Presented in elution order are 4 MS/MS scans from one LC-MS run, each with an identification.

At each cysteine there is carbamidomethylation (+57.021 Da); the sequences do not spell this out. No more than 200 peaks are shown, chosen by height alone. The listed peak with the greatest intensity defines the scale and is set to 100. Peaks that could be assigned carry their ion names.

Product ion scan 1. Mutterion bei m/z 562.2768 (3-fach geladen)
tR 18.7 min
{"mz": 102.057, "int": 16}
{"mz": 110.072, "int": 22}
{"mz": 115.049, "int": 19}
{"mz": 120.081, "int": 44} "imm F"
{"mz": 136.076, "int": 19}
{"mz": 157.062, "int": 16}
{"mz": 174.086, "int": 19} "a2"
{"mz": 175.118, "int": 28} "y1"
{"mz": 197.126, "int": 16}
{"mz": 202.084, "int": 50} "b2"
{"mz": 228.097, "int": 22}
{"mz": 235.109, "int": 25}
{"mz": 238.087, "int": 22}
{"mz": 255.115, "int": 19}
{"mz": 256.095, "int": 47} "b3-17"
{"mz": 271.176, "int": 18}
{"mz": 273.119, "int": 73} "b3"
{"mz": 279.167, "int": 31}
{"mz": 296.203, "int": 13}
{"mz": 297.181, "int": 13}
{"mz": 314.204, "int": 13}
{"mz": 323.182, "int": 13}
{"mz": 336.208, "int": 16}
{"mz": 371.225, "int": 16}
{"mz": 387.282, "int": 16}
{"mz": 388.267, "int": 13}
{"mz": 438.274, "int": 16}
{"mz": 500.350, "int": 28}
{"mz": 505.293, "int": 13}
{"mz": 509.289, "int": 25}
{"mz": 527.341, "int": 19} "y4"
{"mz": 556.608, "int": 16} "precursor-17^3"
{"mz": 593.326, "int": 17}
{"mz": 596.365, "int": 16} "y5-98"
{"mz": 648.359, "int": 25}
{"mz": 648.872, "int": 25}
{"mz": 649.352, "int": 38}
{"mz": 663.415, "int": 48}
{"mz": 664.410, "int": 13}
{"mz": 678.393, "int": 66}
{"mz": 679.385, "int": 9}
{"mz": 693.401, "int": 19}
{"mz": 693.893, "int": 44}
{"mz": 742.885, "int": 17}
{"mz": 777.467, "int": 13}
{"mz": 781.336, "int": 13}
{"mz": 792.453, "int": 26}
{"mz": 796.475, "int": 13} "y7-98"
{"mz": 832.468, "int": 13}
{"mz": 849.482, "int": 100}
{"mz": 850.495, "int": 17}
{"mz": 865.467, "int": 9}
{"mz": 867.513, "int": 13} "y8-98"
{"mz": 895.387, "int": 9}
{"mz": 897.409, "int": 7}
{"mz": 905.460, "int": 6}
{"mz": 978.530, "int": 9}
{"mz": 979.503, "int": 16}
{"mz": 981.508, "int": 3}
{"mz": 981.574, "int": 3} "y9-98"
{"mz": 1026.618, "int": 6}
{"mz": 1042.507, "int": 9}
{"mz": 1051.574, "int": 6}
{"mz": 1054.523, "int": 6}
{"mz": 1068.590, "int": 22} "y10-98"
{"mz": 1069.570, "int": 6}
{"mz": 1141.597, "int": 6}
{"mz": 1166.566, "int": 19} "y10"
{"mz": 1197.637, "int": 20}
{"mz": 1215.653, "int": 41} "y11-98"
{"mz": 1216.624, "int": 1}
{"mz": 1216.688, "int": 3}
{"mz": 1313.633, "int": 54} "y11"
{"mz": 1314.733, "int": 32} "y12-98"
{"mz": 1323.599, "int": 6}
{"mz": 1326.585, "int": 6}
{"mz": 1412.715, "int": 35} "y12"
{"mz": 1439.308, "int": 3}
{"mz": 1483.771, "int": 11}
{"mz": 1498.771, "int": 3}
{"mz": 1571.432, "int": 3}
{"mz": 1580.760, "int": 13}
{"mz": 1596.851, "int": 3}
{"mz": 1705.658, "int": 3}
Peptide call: NSAVFSNALSS[+79.9663]PVRR
Confidence: very likely
Other contenders: NSAVFSNALS[+79.9663]SPVRR (long shot)
These differ only in where the modification sits.

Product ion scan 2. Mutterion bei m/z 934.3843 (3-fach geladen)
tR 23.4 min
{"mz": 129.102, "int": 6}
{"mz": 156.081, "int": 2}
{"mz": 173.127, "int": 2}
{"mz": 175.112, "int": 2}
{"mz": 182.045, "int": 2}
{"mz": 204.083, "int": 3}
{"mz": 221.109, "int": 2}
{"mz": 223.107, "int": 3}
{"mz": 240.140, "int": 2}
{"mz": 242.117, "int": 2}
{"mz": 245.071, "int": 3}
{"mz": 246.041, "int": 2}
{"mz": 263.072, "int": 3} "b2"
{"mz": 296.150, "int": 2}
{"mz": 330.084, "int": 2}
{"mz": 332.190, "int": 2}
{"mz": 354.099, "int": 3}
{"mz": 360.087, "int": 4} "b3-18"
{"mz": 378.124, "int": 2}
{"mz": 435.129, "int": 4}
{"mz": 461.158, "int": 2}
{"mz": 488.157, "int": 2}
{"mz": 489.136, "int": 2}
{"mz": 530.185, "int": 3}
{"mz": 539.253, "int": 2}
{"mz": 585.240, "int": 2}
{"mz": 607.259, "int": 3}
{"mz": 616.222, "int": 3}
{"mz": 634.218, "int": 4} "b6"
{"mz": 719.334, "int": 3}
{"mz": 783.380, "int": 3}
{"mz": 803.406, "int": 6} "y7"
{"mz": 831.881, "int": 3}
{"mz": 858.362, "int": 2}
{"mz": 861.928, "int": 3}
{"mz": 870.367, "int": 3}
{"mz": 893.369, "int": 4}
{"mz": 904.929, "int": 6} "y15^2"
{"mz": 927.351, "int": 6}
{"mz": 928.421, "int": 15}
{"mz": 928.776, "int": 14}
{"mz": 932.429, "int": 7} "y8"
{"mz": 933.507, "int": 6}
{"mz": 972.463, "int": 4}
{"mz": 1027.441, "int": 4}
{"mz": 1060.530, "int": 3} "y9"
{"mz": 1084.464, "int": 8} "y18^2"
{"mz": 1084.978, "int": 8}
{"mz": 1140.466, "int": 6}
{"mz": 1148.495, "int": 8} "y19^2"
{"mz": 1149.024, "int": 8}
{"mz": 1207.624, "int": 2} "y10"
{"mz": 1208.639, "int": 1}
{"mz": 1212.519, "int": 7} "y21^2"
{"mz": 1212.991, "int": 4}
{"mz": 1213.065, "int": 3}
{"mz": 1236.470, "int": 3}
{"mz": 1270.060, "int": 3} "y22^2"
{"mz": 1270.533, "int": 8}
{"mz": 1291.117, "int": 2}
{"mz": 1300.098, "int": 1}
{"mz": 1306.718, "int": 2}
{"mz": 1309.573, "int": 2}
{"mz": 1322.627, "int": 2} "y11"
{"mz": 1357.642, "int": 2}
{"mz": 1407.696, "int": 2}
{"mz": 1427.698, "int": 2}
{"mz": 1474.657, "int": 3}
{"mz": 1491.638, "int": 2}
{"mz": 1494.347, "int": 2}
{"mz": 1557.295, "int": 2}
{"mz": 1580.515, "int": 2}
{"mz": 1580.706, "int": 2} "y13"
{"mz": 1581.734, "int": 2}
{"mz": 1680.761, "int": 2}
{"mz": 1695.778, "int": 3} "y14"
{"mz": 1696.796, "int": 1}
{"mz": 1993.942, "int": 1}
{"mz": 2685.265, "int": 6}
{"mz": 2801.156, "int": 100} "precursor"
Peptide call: DM[+15.9949]DGAQDDELDEEDFKEEQNSVAR
Confidence: near certain
Other contenders: none in contention

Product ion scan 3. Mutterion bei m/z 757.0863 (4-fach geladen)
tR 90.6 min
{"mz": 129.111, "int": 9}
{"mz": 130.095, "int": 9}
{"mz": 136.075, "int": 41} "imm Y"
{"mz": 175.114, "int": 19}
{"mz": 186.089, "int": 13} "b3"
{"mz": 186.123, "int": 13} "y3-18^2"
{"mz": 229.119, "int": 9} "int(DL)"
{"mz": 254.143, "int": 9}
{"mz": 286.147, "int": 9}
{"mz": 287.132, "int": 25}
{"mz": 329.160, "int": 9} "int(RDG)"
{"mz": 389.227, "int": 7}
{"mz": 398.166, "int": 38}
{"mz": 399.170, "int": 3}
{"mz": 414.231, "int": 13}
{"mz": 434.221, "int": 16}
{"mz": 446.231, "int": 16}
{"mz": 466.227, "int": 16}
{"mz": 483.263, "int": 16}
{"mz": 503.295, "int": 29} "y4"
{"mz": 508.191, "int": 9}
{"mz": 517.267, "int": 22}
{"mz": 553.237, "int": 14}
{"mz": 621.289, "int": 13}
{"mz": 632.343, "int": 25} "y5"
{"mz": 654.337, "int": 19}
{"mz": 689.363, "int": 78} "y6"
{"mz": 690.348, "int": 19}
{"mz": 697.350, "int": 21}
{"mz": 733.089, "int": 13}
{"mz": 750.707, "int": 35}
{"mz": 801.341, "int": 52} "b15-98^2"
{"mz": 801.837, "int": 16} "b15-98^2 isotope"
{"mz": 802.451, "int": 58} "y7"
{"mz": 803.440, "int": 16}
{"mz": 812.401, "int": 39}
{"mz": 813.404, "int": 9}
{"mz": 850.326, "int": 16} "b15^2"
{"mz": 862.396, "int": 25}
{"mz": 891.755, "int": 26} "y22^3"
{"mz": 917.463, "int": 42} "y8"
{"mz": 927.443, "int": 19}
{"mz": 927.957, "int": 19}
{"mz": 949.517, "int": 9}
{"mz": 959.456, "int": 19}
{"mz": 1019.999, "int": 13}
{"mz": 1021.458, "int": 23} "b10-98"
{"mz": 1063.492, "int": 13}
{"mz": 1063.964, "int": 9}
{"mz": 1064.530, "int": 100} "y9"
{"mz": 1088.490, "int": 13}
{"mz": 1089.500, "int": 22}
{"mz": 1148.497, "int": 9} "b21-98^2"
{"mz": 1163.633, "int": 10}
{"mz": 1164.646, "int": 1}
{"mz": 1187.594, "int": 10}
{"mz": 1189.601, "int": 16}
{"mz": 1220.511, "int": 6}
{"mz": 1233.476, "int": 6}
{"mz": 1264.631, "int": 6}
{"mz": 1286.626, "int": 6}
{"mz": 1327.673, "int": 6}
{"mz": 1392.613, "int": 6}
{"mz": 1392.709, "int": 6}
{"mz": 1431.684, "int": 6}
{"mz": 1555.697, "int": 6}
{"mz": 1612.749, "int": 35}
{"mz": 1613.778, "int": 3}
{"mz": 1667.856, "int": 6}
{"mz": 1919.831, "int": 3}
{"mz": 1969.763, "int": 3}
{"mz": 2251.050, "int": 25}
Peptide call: GGAS[+79.9663]PPWRDDDRDGHYVFDLGENLTR
Confidence: very likely
Other contenders: none in contention

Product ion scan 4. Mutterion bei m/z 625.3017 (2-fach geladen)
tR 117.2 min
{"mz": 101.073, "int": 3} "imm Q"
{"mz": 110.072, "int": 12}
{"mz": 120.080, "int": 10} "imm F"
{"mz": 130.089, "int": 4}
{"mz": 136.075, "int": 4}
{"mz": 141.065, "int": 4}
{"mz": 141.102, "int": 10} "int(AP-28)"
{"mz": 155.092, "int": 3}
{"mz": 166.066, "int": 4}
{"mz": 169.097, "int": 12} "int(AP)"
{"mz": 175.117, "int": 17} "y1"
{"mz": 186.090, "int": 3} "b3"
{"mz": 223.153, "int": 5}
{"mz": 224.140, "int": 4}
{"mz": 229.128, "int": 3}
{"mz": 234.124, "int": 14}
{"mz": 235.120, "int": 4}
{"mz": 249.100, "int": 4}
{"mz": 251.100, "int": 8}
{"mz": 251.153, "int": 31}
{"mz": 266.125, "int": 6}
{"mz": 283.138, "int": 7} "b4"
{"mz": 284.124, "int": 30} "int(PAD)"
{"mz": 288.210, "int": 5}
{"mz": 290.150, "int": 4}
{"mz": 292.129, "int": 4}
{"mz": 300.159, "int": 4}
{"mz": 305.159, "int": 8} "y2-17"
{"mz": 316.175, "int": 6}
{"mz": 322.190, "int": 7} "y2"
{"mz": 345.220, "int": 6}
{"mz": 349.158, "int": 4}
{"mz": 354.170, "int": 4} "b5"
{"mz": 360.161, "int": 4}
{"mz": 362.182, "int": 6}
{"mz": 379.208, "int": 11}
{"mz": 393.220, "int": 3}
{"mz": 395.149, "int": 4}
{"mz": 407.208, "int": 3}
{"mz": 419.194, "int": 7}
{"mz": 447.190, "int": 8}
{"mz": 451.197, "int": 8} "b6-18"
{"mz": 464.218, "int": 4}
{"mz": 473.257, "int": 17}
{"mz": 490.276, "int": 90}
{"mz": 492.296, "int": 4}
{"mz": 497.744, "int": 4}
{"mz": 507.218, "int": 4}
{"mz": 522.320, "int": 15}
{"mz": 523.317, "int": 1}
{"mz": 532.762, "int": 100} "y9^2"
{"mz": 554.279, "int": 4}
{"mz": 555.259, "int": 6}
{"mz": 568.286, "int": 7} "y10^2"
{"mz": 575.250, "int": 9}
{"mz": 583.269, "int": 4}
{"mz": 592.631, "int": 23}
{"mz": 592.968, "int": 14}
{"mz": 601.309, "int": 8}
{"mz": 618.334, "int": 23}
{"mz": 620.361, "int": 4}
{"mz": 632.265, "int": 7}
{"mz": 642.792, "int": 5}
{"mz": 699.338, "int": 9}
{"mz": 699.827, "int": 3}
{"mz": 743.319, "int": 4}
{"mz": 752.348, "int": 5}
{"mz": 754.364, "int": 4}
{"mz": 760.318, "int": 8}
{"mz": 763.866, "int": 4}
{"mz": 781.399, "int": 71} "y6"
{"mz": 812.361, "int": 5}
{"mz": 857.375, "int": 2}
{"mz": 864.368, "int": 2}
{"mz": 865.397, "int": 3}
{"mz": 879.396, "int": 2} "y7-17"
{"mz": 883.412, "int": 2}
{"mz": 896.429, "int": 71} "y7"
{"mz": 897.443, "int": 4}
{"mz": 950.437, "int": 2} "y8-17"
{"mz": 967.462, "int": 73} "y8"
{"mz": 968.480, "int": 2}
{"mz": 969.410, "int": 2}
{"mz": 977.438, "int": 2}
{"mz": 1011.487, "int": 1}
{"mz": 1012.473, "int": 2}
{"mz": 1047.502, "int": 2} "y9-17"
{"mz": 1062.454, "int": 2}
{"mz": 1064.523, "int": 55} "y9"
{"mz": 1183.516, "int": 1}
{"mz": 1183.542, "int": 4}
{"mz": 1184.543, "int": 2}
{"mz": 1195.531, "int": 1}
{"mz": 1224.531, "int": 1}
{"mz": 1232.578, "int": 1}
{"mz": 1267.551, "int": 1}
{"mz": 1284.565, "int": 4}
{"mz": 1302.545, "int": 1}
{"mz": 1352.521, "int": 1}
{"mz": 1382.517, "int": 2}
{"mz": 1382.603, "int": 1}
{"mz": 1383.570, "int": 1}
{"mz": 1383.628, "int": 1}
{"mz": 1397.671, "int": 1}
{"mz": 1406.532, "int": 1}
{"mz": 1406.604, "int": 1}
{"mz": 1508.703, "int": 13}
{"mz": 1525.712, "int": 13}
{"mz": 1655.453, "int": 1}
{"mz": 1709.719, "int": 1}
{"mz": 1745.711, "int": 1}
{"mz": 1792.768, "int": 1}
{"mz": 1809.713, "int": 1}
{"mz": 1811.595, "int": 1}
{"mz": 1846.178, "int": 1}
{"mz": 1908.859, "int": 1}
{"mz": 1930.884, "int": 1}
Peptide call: GGAPADFQPSFR
Confidence: near certain
Other contenders: none in contention

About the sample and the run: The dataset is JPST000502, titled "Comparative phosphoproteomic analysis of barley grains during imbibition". Proteolysis: trypsin. The peptides were measured on TripleTOF 5600.